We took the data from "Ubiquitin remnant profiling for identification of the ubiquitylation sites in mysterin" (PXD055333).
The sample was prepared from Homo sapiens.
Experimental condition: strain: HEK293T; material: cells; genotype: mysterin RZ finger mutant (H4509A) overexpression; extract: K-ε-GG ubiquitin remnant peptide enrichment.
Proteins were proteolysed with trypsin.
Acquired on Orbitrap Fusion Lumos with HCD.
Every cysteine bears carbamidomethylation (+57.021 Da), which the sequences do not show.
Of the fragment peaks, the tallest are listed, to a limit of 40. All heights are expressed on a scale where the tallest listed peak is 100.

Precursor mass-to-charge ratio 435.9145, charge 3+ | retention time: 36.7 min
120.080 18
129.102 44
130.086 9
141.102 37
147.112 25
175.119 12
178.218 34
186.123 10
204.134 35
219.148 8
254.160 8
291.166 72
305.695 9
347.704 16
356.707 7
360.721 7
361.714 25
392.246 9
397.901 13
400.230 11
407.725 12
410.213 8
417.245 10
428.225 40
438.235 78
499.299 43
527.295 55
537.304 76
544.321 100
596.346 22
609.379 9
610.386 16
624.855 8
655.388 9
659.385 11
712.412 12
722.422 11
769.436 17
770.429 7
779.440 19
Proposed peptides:
* RPSSVK(+114.04)VFSGK [99%]
Modifications: a diglycine remnant of ubiquitin on K6
Molecular formula: C57H96N18O17
Mass error: +1.2 ppm
Share of listed intensity explained: 58%
Cleavages seen: 8 of 10
Organism: Homo sapiens
Precursor neutral mass: 1304.722 Da
Peak identities: y_4 438.235, y_5 537.304, y_3 291.166, b_5 527.295, y_1-H2O 129.102, a_5 499.299, b_4 428.225, y_2 204.134, y_1 147.112, y_6 779.440, imm F 120.080, b_6 769.436, a_4 400.230, y_2-H2O 186.123, y_1-NH3 130.086, b_2 254.160, b_4-H2O 410.213